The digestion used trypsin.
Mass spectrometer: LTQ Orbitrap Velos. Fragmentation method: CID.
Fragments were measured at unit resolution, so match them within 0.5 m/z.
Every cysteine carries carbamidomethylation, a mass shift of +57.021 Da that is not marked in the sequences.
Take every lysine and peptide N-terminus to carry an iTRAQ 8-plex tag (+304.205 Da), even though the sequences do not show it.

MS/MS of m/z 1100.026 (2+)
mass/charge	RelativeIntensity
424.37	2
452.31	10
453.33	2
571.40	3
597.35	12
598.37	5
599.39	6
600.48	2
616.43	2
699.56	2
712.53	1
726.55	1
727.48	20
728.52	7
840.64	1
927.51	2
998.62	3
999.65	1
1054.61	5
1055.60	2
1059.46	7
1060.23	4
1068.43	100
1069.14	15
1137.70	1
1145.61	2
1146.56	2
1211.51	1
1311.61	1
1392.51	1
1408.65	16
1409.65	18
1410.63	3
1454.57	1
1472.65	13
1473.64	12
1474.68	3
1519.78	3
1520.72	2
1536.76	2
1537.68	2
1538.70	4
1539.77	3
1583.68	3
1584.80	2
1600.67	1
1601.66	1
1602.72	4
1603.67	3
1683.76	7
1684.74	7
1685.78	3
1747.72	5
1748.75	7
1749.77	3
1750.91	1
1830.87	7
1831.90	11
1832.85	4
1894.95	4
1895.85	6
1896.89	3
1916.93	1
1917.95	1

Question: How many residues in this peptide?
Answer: Length: 15 residues.

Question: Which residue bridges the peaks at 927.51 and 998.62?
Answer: The gap comes to 71.11. The residue that fits is alanine (A), residue mass 71.04.

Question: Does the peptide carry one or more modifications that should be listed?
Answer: Yes, it carries oxidation on M7.

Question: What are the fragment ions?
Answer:
- 597.35: y4
- 927.51: y7
- 998.62: y8
- 1145.61: y9
- 1472.65: y12
- 1747.72: y14
- 452.31: b1
- 599.39: b2
- 727.48: b3
- 1054.61: b6
- 1602.72: b11
- 1896.89: b13
- 1583.68: y13-NH3
- 424.37: a1
- 571.40: a2
- 453.33: b1 isotope
- 598.37: y4 isotope
- 600.48: b2 isotope
- 728.52: b3 isotope
- 999.65: y8 isotope
- 1055.60: b6 isotope
- 1473.64: y12 isotope
- 1603.67: b11 isotope

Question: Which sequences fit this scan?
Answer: {"FFQPTEM[Oxidation]ASQDFFQR": "99%"}

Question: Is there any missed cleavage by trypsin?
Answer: The peptide contains none.